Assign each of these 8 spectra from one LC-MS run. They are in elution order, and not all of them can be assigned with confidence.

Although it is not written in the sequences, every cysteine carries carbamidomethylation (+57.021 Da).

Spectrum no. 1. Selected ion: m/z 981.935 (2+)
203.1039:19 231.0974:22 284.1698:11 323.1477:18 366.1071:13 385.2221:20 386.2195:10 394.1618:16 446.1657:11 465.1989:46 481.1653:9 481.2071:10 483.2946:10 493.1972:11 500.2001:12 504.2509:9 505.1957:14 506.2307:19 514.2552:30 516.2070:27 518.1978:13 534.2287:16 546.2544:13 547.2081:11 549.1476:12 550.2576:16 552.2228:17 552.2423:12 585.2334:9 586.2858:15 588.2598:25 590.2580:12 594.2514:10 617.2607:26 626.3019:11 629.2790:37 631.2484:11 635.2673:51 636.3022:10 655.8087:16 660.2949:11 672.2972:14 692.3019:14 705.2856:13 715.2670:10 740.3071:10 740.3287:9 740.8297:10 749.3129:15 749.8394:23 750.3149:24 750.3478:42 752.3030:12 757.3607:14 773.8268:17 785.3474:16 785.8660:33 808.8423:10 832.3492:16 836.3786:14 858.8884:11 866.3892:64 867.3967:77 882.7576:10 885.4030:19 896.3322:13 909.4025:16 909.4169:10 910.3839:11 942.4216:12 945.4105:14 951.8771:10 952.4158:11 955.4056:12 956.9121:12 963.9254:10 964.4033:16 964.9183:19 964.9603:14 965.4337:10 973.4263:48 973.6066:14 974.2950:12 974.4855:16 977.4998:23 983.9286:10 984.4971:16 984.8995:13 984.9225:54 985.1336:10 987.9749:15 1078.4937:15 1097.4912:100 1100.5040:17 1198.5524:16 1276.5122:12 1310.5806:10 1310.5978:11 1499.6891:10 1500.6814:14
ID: TEYASSNVDTQHDETHK picked at isotope +1
Est. probability: 0.98
Lower-ranked matches: none found
Identified fragments: {"y2": 284.1698, "y3": 385.2221, "y4": 514.2552, "y5": 629.2790, "y15(2+)": 866.3892, "b2": 231.0974, "b3": 394.1618, "b4": 465.1989, "b5": 552.2228, "y6-NH3": 749.3129, "y13-H2O(2+)": 740.3287, "y13-NH3(2+)": 740.8297, "b5-H2O": 534.2287, "a2": 203.1039, "y6-NH3 13C": 750.3149}

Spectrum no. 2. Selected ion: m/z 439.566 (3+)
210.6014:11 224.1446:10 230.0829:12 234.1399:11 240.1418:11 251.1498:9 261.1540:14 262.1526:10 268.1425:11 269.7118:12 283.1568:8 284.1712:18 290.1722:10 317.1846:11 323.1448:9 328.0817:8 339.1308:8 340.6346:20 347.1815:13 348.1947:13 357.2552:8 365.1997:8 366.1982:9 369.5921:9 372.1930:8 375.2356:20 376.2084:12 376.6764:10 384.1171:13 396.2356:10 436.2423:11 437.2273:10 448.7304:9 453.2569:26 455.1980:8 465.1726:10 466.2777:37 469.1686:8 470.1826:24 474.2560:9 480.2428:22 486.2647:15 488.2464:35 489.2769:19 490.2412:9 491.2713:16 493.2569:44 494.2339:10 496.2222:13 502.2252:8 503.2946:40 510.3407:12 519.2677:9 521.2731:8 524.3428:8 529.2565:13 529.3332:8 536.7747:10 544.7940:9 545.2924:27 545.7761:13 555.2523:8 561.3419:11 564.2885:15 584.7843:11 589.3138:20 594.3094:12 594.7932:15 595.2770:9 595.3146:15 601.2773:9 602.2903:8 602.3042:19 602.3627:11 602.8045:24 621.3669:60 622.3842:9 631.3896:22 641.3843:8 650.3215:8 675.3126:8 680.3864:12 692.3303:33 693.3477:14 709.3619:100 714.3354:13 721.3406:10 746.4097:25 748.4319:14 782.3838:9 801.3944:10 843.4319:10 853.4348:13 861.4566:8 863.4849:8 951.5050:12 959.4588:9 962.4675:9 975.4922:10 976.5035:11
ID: LDLNDDK(me)NISR
Est. probability: 0.30
Lower-ranked matches: none found
Identified fragments: {"y2": 262.1526, "y3": 375.2356, "y4": 489.2769, "y5": 631.3896, "y6": 746.4097, "y7": 861.4566, "y8": 975.4922, "y8(2+)": 488.2464, "y9(2+)": 544.7940, "y10(2+)": 602.3042, "y6-NH3(2+)": 365.1997, "y7-H2O": 843.4319, "b9-H2O(2+)": 519.2677, "y10(2+) 13C": 602.8045, "y8 13C": 976.5035}

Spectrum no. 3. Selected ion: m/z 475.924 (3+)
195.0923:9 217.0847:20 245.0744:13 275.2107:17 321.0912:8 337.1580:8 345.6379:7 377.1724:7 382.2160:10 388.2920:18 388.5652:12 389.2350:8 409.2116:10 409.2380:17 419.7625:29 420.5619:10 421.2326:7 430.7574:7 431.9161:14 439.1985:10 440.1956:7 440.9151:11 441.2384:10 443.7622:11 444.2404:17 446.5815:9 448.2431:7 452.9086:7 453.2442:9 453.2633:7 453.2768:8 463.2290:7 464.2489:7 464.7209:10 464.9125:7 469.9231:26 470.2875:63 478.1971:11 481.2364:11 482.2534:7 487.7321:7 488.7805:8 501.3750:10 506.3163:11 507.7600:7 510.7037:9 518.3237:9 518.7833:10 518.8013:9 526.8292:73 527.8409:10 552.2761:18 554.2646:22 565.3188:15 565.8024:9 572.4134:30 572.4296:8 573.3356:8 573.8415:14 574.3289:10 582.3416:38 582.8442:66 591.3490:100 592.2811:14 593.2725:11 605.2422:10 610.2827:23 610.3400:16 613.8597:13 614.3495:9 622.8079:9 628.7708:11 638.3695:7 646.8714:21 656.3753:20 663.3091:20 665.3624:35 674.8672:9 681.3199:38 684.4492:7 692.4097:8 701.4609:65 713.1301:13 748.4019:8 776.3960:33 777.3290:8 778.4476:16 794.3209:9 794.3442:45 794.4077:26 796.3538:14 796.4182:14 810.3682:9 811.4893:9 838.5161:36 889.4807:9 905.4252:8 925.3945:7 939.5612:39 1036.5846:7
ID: no peptide assigned

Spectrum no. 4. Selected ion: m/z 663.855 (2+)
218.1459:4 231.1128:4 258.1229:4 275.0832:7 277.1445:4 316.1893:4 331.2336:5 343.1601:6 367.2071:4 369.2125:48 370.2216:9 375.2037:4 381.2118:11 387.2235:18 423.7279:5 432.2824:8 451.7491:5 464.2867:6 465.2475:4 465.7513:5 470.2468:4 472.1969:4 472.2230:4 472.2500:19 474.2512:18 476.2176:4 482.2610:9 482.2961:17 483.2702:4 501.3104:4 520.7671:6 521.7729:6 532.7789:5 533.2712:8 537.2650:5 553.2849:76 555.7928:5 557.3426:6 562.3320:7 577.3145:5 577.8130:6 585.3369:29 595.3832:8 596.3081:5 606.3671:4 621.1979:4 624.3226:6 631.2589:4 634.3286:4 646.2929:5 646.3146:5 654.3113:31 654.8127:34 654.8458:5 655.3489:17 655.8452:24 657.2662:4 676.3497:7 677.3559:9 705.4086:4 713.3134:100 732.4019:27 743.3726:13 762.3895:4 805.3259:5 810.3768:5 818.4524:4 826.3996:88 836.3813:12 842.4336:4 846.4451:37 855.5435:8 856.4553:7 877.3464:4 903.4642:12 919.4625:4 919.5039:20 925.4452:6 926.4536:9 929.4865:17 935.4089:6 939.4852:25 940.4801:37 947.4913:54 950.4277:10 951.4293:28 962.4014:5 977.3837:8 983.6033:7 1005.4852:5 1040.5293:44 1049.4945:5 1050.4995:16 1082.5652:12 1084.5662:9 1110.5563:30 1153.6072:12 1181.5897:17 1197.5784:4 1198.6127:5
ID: ATITILCPSGHR picked at isotope +1
Est. probability: 0.99
Lower-ranked matches: none found
Identified fragments: {"y5": 553.2849, "y6": 713.3134, "y7": 826.3996, "y8": 939.4852, "y8(2+)": 470.2468, "y9": 1040.5293, "y9(2+)": 520.7671, "y10": 1153.6072, "y10(2+)": 577.3145, "b4": 387.2235, "b4-H2O": 369.2125, "b5-H2O": 482.2961, "b6-H2O": 595.3832, "parent-NH3(2+)": 654.8458, "TIT internal": 316.1893, "y10(2+) 13C": 577.8130, "parent-NH3(2+) 13C": 655.3489, "parent-NH3(2+) 13C2": 655.8452, "y8 13C": 940.4801}

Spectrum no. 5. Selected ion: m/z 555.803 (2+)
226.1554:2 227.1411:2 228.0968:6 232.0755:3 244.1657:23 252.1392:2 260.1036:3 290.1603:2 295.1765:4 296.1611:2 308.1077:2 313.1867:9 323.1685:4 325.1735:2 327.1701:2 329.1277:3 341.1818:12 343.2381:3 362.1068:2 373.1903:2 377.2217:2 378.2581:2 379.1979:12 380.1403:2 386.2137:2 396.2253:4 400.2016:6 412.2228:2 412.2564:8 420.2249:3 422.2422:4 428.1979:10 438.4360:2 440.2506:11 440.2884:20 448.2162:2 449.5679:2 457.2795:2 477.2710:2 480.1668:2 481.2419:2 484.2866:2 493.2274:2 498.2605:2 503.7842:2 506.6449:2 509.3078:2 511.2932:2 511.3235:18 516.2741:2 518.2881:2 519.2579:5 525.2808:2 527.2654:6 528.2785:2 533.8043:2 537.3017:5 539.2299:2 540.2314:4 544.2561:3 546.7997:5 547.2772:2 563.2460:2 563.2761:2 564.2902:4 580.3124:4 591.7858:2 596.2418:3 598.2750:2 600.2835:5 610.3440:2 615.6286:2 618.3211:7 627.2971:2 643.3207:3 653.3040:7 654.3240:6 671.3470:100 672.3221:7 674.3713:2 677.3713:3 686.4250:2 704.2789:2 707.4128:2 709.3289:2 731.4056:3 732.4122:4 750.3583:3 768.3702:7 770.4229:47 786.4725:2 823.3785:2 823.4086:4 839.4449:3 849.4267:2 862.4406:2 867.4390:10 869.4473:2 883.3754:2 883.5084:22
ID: GT(-h2o)SLVCAPVPK
Est. probability: 0.65
Lower-ranked matches: GTS(-h2o)LVCAPVPK, probability 0.20
Identified fragments for the leading candidate: {"y2": 244.1657, "y3": 343.2381, "y4": 440.2884, "y5": 511.3235, "y7": 770.4229, "y8": 883.5084, "b3": 228.0968, "b4": 341.1818, "b5": 440.2506, "b6": 600.2835, "b8": 768.3702, "b9": 867.4390, "y2-H2O": 226.1554, "y2-NH3": 227.1411, "y6-NH3": 654.3240, "y10-H2O(2+)": 518.2881, "b4-H2O": 323.1685, "b5-H2O": 422.2422, "b7-H2O": 653.3040, "b8-H2O": 750.3583, "b9-H2O": 849.4267, "a4": 313.1867, "a5": 412.2564, "a9": 839.4449, "parent-H2O(2+)": 546.7997, "CA internal": 232.0755, "CAP internal": 329.1277, "LVC internal": 373.1903, "VCAP internal": 428.1979}

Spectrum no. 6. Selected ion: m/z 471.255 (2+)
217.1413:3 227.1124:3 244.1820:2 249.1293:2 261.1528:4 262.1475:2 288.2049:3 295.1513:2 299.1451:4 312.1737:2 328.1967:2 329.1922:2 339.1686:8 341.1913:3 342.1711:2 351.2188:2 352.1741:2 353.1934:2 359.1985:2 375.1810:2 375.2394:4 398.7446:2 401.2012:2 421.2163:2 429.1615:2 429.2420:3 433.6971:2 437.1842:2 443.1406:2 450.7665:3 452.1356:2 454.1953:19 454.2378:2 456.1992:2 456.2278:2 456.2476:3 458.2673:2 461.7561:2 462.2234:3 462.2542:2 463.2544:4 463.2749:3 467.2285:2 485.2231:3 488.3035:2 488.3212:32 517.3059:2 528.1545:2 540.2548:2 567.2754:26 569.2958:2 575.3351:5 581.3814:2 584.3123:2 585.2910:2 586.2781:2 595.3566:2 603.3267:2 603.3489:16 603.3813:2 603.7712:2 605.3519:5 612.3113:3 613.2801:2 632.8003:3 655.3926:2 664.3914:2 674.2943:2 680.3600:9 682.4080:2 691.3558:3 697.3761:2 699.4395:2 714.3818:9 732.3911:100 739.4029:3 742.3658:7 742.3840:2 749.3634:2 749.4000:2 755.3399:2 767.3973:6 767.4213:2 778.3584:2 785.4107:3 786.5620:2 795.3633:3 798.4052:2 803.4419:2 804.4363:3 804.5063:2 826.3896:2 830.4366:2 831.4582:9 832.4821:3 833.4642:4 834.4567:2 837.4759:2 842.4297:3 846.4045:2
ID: unknown

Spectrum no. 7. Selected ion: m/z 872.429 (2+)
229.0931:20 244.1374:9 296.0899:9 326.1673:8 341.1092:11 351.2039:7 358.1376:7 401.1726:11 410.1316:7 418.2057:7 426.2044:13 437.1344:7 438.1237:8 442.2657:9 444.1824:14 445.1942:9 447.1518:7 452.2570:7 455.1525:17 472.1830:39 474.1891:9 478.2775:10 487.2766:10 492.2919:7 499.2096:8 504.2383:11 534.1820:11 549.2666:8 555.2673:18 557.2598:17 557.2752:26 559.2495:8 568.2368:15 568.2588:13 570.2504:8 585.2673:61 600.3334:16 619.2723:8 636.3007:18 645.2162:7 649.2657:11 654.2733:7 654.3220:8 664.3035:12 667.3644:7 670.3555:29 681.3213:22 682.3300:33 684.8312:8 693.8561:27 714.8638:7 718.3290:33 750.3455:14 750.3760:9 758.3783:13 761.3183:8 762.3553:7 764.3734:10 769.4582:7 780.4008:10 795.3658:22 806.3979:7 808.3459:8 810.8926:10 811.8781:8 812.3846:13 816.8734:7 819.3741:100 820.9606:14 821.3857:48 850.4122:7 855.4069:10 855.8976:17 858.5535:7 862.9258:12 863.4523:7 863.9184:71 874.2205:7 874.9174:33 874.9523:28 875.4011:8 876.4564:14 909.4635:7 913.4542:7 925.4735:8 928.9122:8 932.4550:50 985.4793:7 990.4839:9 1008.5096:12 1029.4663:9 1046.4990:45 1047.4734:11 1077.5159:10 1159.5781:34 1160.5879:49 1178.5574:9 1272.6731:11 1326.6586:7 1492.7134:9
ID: HLQVSTSDISEEELR picked at isotope +1
Est. probability: 0.55
Lower-ranked matches: none found
Identified fragments: {"y6": 762.3553, "y8": 990.4839, "y9": 1077.5159, "y10": 1178.5574, "y13": 1492.7134, "b4": 478.2775, "b8-H2O": 850.4122, "b8-NH3(2+)": 426.2044, "parent-H2O(2+)": 862.9258}

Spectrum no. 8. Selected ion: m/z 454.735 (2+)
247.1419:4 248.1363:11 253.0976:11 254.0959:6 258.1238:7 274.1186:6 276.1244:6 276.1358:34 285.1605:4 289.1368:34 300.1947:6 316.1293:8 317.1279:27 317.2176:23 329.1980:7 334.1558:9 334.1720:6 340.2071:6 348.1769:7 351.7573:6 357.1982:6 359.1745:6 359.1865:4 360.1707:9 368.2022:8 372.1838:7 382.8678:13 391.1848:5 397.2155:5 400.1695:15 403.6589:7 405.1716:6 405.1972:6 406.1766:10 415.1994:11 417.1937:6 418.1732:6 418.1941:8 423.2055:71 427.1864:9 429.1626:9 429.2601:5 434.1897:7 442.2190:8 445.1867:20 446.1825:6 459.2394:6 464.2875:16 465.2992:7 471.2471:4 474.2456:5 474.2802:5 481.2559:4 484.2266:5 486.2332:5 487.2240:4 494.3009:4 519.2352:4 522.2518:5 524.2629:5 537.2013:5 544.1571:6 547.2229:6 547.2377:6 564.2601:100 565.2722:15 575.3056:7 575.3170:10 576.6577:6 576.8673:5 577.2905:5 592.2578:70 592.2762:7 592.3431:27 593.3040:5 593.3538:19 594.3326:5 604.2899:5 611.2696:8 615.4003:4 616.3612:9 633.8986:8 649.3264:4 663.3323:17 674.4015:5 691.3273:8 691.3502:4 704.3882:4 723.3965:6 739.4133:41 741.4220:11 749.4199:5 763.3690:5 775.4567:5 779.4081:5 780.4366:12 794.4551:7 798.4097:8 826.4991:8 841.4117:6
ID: unidentified

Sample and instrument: Sample origin: Adineta vaga. Recorded for this sample: material: whole animal soluble protein extract. The digestion used trypsin. Analysis was carried out on timsTOF Pro.